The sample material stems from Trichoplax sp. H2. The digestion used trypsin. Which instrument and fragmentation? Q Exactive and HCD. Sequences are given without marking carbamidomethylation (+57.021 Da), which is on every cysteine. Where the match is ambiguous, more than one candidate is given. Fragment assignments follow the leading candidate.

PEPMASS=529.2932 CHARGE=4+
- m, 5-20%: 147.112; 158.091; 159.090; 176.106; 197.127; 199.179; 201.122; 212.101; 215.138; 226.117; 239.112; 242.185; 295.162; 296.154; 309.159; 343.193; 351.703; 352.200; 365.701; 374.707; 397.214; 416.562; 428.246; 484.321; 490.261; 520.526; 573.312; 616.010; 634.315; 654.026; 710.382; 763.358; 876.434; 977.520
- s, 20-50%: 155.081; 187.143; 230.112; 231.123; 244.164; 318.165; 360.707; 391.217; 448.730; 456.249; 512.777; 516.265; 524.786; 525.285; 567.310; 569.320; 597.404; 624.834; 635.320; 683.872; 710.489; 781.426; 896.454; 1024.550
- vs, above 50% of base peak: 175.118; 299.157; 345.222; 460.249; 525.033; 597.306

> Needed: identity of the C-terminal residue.
Arginine (R)

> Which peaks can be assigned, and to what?
155.081: b2; 158.091: y1-NH3; 175.118: y1; 187.143: internal TI-CO; 197.127: internal TI-H2O; 212.101: internal PN; 215.138: internal TI; 230.112: internal TQ; 239.112: internal HT; 242.185: internal IK; 299.157: y5^2+; 309.159: b6-H2O^2+; 318.165: b6^2+; 343.193: internal ITQ; 345.222: y3; 365.701: b7-H2O^2+; 374.707: b7^2+; 391.217: y7^2+; 397.214: b4; 428.246: internal IKDA; 448.730: y8^2+; 456.249: y12^3+; 460.249: y4; 512.777: y9^2+; 516.265: b5-H2O; 524.786: parent-H2O^4+; 525.033: parent-NH3^4+; 525.285: parent-NH3^4+ isotope; 569.320: y10^2+; 573.312: y15^3+; 597.306: y5; 616.010: y16^3+; 624.834: y11-NH3^2+; 635.320: b6; 654.026: y17^3+; 683.872: y12^2+; 781.426: y7; 896.454: y8; 1024.550: y9

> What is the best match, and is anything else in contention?
1) GPNKHTITQIKDAIHDGLR: confident, 99%

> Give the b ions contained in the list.
b2, b4, b6 and b7.

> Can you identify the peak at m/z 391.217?
Identity of m/z 391.217: y7^2+ - the last 7 residues (AIHDGLR), charge 2+.

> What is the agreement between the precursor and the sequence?
Calculated m/z: 529.2921; error: +2.1 ppm.